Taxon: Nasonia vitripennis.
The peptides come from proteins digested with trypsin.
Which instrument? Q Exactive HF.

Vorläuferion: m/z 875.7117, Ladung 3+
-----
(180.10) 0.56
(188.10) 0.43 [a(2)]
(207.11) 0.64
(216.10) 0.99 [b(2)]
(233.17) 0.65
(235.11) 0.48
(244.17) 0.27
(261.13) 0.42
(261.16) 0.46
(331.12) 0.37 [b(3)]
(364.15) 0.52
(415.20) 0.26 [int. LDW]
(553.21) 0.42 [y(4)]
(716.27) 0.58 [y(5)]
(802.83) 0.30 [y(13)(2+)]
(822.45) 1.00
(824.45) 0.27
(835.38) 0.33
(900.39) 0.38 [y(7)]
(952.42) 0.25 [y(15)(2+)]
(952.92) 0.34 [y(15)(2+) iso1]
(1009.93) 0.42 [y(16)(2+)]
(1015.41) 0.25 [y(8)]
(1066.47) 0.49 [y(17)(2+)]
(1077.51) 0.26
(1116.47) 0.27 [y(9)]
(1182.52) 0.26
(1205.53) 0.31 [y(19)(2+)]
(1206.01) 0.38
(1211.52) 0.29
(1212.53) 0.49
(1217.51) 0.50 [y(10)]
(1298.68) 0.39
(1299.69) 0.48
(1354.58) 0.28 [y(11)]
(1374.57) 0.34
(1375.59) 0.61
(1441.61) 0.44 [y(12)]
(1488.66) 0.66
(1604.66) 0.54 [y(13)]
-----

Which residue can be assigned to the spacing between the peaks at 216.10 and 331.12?
A gap of 115.02 fits aspartate (D), residue mass 115.03.

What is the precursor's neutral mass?
From (m/z − 1.00728) × 3 we get 2624.113 Da.

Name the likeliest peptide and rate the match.
NTDYLDWIYSHTTDAIYC(+57.02)MDK (near certain, 99%)

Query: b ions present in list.
b2 and b3.

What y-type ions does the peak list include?
y4, y5, y7, y8, y9, y10, y11, y12, y13, y15, y16, y17 and y19.

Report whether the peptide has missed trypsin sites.
None were missed.